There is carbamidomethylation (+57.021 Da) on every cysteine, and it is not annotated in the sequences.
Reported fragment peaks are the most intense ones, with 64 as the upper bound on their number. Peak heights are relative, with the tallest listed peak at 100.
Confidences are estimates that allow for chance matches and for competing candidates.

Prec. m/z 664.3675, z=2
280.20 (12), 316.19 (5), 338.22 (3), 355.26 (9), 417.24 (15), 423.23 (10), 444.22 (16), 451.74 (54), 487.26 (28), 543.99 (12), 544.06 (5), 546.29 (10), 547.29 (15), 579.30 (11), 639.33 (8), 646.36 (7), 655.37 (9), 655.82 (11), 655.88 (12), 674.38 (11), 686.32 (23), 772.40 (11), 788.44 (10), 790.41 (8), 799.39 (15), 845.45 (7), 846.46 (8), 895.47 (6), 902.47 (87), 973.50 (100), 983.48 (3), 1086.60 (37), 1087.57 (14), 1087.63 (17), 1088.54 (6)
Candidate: QLIAGGNKEELR (99%)
Modifications: none
Theoretical neutral mass: 1326.7256 Da
Mass error: -3.9 ppm
Explained intensity: 59%
Bond coverage: 7 of 11
Protein's organism: Mus musculus
Neutral mass: 1326.720 Da
Residues the ladder does not order: Q1-L2, E9-R12
Matched peaks: y9 at 973.50, y8 at 902.47, y8++ at 451.74, y10 at 1086.60, y9++ at 487.26, y5 at 674.38, y6 at 788.44, y7++ at 423.23, y4 at 546.29, parent-H2O++ at 655.37, y7 at 845.45

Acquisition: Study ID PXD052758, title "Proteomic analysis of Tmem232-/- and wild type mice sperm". The sample was taken from Mus musculus. Recorded for this sample: material: sperm from caudal epididymis; time: 8 weeks old; multiplexed genotypes: Tmem232 knockout and wild type. Protease for the digest: trypsin. Tandem mass spectra were obtained on timsTOF Pro. Charge deconvolution was applied to those fragments whose charge was readable.